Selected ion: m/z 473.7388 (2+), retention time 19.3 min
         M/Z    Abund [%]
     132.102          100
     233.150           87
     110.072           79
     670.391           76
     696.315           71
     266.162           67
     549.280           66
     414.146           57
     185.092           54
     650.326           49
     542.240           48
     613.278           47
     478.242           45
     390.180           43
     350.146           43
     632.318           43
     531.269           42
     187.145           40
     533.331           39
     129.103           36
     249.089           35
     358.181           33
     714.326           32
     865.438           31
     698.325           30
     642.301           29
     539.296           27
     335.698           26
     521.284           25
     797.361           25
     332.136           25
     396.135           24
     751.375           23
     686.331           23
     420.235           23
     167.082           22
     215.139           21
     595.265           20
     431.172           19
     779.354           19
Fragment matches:
132.10 y1 +I
233.15 y2 +T
533.33 y5 +KAT
670.39 y6 +H
335.70 y6++
414.15 b3 +M[+15.9949]EH
542.24 b4 +K
613.28 b5 +A
714.33 b6 +T
215.14 y2-H2O
350.15 b3-CH4SO
396.14 b3-H2O
478.24 b4-CH4SO
549.28 b5-CH4SO
595.27 b5-H2O
650.33 b6-CH4SO
696.32 b6-H2O
751.38 b7-CH4SO
797.36 b7-H2O
249.09 a2
686.33 a6
266.16 internal-HK
110.07 immonium H
First choice: M[+15.9949]EHKATTI [almost certain]
Mods: oxidation on M1 | Chemical formula: C39H67N11O14S | Theoretical neutral mass: 945.4590 Da | Error: +4.3 ppm | Backbone bonds with an ion: 6 of 7 | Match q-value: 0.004 | Protein match: Unconventional myosin-Vb (MYO5B, Q9ULV0) | Taxon: Homo sapiens | Stretches of unproven order: M1-E2

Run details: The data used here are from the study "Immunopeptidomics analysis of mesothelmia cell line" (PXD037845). Material from Homo sapiens was analysed. Cryomilled cells lysed in IGEPAL buffer; HLA-I complexes captured with W6/32 antibody, eluted with 10% acetic acid, RP-HPLC fractionated into 48 fractions concatenated to 10; nanoLC C18 Orbitrap Fusion DDA, HCD, no enzyme. Prep note: protease digestion skipped. Data acquired on Orbitrap Fusion.